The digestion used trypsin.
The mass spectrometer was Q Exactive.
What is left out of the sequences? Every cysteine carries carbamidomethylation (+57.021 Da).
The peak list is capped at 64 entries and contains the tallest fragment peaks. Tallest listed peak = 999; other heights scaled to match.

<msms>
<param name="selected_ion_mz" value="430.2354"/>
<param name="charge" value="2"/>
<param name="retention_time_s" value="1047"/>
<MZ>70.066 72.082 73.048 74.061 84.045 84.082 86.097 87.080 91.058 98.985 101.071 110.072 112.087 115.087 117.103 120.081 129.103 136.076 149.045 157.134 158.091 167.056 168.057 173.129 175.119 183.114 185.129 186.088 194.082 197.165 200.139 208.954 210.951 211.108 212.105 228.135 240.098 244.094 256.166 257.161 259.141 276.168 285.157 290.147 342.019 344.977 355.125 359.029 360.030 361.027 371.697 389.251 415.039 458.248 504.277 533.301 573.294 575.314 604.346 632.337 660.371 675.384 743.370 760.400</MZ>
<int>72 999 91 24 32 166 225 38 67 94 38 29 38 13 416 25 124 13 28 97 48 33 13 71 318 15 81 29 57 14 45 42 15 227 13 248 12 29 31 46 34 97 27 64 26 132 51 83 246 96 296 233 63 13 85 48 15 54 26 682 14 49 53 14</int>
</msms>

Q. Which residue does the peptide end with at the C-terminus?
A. R, that is, arginine.

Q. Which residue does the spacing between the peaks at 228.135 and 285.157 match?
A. The match is glycine (G): gap 57.022, residue mass 57.021.

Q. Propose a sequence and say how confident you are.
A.
1. VQGADLTR | 0.99

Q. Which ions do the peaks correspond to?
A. 72.082 is imm V; 632.337 is y6; 175.119 is y1; 371.697 is y7-H2O²⁺; 228.135 is b2; 389.251 is y3; 211.108 is b2-NH3; 86.097 is imm L/I; 276.168 is y2; 504.277 is y4; 575.314 is y5; 743.370 is y7-NH3; 158.091 is y1-NH3; 257.161 is a3; 200.139 is a2; 101.071 is imm Q; 112.087 is imm R-NH3; 259.141 is y2-NH3; 84.045 is imm Q-NH3; 244.094 is internal-GAD; 186.088 is internal-QG; 285.157 is b3; 74.061 is imm T; 760.400 is y7
Apparently also in the isolation window: LAAASTAVR, 2+, precursor 430.25. Ions: 185.129 is b2; 256.166 is b3; 533.301 is y5; 604.346 is y6; 675.384 is y7